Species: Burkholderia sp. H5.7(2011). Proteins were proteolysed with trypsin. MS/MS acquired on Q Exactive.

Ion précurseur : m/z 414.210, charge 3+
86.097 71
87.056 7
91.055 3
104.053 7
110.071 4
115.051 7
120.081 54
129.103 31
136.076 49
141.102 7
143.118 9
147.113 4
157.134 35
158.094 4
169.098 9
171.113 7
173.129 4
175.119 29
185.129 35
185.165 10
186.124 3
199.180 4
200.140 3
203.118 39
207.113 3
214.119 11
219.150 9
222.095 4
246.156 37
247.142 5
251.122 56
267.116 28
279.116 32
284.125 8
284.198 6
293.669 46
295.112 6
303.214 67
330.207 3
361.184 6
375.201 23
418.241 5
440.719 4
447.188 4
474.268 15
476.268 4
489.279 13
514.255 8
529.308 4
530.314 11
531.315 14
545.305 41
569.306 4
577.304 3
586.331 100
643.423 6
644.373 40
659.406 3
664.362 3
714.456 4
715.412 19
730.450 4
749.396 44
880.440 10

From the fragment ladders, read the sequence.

In neutral form, the 3+ precursor at m/z 414.210 has a mass of 1239.608 Da.

y series, C-terminal residue first, counted from water plus a proton (19.018):
y1 175.119: +156.101 = R
y2 303.214: +128.095 = K
y3 418.241: +115.027 = D
y4 489.279: +71.038 = A
y5 586.331: +97.052 = P
y6 749.396: +163.065 = Y
y7 880.440: +131.044 = M
The gap from the last y ion to the whole peptide (MH+) is 360.18, which corresponds to an unassigned stretch

b series, read from the N-terminus, beginning at a proton (1.007):
b 115.051: +114.044 = maybe N, or G + G
b 214.119: +99.068 = V
b 361.184: +147.065 = F

What the steps support is {114.044}VFMYPADKR; they leave the rest open.

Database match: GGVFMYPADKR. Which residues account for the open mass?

GG weighs 114.043, for the gap of 114.044.
Calculated mass 1239.607 Da; observed 1239.608 Da.

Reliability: firm, 99%
Interpreted peaks:
* 175.119 = y1 +R
* 303.214 = y2 +K
* 418.241 = y3 +D
* 489.279 = y4 +A
* 586.331 = y5 +P
* 293.669 = y5^2
* 749.396 = y6 +Y
* 375.201 = y6^2
* 880.440 = y7 +M
* 440.719 = y7^2
* 514.255 = y8^2 +F
* 115.051 = b2 +GG
* 214.119 = b3 +V
* 361.184 = b4 +F
* 158.094 = y1-NH3
* 569.306 = y5-NH3
* 87.056 = a2
* 186.124 = a3
* 141.102 = int(PA-CO)
* 169.098 = int(PA)
* 219.150 = int(VF-CO)
* 247.142 = int(VF)
* 251.122 = int(FM-CO)
* 267.116 = int(MY-CO)
* 279.116 = int(FM)
* 284.125 = int(PAD)
* 295.112 = int(MY)
* 447.188 = int(YPAD)
* 104.053 = immonium M
* 120.081 = immonium F
* 136.076 = immonium Y